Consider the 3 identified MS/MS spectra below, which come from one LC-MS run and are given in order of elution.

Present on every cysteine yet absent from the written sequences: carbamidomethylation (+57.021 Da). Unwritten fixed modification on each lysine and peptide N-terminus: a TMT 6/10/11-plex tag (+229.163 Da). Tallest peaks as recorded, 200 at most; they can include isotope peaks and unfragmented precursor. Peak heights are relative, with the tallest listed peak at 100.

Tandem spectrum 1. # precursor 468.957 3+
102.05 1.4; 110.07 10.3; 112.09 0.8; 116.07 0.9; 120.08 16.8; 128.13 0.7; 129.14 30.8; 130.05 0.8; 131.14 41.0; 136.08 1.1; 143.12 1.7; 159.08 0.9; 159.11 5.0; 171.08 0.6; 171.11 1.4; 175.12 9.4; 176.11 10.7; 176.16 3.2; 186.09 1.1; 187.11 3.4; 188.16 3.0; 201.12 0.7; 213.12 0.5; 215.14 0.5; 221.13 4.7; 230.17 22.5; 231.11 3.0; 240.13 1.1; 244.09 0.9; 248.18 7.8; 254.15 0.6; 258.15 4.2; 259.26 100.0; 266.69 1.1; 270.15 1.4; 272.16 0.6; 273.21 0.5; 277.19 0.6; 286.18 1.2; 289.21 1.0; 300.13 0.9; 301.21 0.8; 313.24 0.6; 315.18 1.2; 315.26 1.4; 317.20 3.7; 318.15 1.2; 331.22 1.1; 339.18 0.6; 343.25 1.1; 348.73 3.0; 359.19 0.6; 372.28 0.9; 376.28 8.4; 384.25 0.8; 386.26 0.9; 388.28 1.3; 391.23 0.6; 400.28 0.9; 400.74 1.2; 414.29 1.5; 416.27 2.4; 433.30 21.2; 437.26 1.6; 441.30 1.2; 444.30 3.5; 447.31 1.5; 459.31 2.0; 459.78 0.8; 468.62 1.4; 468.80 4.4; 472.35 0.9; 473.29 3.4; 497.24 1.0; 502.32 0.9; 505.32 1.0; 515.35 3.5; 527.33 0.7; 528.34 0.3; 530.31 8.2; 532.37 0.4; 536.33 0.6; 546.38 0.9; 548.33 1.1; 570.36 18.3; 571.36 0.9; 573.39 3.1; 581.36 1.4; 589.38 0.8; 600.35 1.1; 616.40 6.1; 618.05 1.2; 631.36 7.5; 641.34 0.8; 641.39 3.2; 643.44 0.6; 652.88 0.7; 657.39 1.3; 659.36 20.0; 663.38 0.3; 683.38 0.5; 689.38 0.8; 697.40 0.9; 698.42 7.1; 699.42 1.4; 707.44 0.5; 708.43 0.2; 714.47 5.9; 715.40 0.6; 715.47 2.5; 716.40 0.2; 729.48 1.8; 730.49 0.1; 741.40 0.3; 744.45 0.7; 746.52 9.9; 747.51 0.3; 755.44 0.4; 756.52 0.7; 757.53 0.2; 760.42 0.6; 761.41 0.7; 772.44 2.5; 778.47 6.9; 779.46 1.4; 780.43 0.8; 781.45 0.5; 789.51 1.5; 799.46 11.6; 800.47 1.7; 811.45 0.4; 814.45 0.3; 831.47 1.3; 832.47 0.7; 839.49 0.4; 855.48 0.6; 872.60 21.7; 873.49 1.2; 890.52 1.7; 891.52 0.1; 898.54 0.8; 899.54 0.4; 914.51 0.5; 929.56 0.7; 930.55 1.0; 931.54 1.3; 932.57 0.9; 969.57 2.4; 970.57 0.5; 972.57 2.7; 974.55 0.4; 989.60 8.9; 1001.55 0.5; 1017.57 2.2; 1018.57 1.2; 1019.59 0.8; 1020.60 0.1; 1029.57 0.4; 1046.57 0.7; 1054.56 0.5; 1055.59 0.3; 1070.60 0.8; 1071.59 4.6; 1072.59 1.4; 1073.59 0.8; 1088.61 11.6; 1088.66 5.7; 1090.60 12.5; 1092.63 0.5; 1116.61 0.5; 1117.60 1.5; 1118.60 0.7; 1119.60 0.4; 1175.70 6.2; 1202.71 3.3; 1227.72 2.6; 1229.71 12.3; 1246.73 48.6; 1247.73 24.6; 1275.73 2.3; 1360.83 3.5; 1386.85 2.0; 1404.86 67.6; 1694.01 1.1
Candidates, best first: {"SVGGEITKR": "highly likely, 90%"}
Modifications: only the fixed ones | Formula: C55[13C]8H111N15[15N]2O18 | Calculated monoisotopic mass: 1403.8502 Da | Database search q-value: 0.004 | Neutral mass: 1403.849 Da | Peptide ends: one end was not made by the enzyme | Order not fixed by the main ion series: none
Peaks accounted for:
102.05: immonium E
112.09: immonium R-NH3
128.13: tag reporter
129.14: tag reporter
131.14: tag reporter
175.12: y1
230.17: intact tag
266.69: y2^2+
289.21: a1
317.20: b1
388.28: a2
416.27: b2
473.29: b3
502.32: a4
515.35: y2-NH3
530.31: b4
532.37: y2
536.33: y8-NH3^2+
616.40: y3-NH3
631.36: a5
659.36: b5
729.48: y4-NH3
730.49: y4-NH3 M+1
744.45: a6
746.52: y4
772.44: b6
855.48: b7-H2O
873.49: b7
932.57: y6
972.57: y7-NH3
989.60: y7
1088.66: y8
1404.86: prec

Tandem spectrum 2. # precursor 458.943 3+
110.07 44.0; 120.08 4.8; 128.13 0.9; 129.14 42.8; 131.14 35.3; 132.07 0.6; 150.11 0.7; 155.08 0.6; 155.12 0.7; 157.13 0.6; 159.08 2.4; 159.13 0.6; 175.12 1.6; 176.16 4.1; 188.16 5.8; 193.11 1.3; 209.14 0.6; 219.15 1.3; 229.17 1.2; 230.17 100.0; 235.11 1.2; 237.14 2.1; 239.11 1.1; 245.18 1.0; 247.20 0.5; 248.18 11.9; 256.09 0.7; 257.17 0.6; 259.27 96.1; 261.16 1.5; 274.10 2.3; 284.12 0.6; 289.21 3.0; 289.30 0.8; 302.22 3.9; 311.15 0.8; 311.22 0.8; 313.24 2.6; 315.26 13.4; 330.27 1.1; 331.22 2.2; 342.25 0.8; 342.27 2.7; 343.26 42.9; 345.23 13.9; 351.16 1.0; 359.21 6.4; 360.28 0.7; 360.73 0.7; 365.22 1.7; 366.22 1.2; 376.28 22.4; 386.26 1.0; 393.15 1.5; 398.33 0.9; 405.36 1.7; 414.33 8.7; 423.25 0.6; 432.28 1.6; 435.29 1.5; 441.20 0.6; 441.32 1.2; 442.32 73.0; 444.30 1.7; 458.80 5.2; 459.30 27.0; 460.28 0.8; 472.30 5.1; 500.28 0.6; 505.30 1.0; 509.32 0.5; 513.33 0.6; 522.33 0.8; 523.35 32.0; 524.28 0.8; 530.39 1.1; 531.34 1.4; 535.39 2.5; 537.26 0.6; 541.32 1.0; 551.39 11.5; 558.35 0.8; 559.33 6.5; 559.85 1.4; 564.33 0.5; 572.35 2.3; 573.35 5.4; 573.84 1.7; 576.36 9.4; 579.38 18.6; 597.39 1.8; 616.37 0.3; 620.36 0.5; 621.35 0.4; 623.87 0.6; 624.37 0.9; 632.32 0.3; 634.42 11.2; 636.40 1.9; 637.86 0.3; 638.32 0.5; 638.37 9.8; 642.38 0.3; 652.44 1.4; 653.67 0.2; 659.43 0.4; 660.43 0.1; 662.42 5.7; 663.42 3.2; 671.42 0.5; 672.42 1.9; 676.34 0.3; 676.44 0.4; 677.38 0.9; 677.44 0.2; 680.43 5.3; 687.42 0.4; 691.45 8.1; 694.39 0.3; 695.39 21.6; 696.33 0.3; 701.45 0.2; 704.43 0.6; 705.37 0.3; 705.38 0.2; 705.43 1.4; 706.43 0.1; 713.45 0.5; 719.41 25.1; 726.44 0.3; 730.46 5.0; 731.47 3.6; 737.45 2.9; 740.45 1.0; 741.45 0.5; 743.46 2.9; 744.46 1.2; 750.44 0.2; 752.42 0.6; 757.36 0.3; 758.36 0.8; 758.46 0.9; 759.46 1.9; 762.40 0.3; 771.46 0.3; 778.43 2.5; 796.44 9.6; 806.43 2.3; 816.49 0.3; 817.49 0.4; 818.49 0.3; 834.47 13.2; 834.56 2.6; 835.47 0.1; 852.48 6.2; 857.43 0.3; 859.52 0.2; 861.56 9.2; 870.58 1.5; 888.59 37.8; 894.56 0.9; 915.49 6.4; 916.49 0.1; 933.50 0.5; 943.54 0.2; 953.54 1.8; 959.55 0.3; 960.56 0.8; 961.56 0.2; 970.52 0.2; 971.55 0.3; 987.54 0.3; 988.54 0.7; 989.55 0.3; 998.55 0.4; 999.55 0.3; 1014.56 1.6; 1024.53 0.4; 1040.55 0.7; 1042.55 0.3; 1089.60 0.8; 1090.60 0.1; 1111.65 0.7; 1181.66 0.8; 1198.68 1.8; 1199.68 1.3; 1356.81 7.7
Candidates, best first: {"IVHTGDFK": "almost certain, 99%"}
Modifications: only the fixed ones | Formula: C58[13C]8H105N13[15N]2O16 | Calculated monoisotopic mass: 1373.8073 Da | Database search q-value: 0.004 | Taxon: Bacillus subtilis | Neutral mass: 1373.807 Da | Peptide ends: one end was not made by the enzyme | Order not fixed by the main ion series: none
Peaks accounted for:
110.07: immonium H
120.08: immonium F
128.13: tag reporter
129.14: tag reporter
131.14: tag reporter
159.08: internal-TG
209.14: internal-VH-CO
230.17: intact tag
237.14: internal-VH
239.11: internal-HT
256.09: internal-TGD-H2O
274.10: internal-TGD
315.26: a1
343.26: b1
376.28: y1
414.33: a2
442.32: b2
500.28: b7^2+
523.35: y2
551.39: a3
579.38: b3
620.36: y3-H2O
621.35: y3-NH3
638.37: y3
652.44: a4
662.42: b4-H2O
663.42: b4-H2O M+1
677.38: y4-H2O
680.43: b4
695.39: y4
737.45: b5
778.43: y5-H2O
796.44: y5
834.47: b6-H2O
835.47: b6-H2O M+1
852.48: b6
915.49: y6-H2O
916.49: y6-H2O M+1
933.50: y6
1014.56: y7-H2O

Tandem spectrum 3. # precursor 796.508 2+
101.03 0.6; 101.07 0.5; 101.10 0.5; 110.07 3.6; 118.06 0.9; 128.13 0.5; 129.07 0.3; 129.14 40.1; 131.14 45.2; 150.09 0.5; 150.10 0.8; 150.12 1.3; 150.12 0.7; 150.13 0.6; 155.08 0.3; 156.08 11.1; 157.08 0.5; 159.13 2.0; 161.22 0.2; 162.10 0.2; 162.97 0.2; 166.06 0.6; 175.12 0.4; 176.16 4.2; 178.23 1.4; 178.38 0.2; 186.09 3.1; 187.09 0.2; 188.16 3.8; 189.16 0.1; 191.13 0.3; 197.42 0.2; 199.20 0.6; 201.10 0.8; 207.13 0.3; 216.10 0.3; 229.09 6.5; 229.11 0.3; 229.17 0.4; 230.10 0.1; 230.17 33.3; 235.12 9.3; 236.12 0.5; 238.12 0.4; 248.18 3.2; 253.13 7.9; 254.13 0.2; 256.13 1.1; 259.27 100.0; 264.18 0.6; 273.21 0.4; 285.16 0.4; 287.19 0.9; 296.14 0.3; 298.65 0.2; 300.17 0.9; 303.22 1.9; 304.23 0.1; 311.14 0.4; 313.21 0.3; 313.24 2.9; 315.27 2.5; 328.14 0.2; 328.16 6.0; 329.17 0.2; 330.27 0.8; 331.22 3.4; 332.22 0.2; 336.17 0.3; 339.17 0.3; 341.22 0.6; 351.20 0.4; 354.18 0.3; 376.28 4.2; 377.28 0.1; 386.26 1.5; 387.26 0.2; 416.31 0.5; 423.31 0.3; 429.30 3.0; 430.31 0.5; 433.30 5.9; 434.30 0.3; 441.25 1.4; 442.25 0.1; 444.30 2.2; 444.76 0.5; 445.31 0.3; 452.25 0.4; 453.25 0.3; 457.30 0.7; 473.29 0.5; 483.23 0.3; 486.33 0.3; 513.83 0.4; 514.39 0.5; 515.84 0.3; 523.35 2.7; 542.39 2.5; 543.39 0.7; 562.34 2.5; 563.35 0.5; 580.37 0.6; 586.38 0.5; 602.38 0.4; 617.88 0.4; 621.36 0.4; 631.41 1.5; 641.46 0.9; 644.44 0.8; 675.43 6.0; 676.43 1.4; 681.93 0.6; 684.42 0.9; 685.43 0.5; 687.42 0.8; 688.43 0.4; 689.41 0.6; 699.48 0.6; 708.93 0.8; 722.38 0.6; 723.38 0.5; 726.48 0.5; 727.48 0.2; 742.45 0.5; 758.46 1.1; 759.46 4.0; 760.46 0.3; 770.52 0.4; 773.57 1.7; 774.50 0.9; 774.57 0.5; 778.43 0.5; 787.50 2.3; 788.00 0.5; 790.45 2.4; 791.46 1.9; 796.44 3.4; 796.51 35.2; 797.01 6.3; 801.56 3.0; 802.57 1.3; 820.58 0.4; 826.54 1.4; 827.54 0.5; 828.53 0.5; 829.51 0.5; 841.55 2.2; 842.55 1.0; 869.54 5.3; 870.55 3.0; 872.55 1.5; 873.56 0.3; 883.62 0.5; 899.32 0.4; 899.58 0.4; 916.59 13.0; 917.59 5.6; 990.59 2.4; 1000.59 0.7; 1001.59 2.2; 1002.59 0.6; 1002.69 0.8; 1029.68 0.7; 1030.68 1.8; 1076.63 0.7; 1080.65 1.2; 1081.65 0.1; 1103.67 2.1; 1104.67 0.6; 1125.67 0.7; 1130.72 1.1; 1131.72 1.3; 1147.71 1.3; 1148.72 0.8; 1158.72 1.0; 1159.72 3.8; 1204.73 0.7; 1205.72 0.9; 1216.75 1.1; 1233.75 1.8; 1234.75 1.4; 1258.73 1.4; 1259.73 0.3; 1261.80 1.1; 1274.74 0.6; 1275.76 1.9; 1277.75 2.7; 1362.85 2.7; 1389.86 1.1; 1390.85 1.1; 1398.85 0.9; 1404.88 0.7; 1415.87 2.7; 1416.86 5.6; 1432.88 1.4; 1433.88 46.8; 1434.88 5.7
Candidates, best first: {"TLKDLEGK as its M+1 isotope": "highly likely, 90%"}
Modifications: only the fixed ones | Formula: C63[13C]12H130N13[15N]3O20 | Calculated monoisotopic mass: 1589.9961 Da | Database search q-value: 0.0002 | Taxon: Bacillus subtilis | Neutral mass: 1591.001 Da (M+1 peak) | Order not fixed by the main ion series: none
Peaks accounted for:
128.13: tag reporter
129.14: tag reporter
131.14: tag reporter
230.17: intact tag
303.22: a1
304.23: a1 M+1
331.22: b1
332.22: b1 M+1
376.28: y1
377.28: y1 M+1
416.31: a2
433.30: y2
434.30: y2 M+1
444.30: b2
445.31: b2 M+1
562.34: y3
563.35: y3 M+1
675.43: y4
676.43: y4 M+1
773.57: a3
774.57: a3 M+1
790.45: y5
791.46: y5 M+1
801.56: b3
802.57: b3 M+1
916.59: b4
917.59: b4 M+1
1029.68: b5
1030.68: b5 M+1
1130.72: a6
1131.72: a6 M+1
1147.71: y6
1148.72: y6 M+1
1158.72: b6
1159.72: b6 M+1

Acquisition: Sample species: Bacillus subtilis PY79. Experimental condition: strain: PY79; material: mature spores; extract: high pH reversed-phase peptide fraction; fraction: 5. The proteins were cleaved with trypsin. Instrument: Orbitrap Fusion.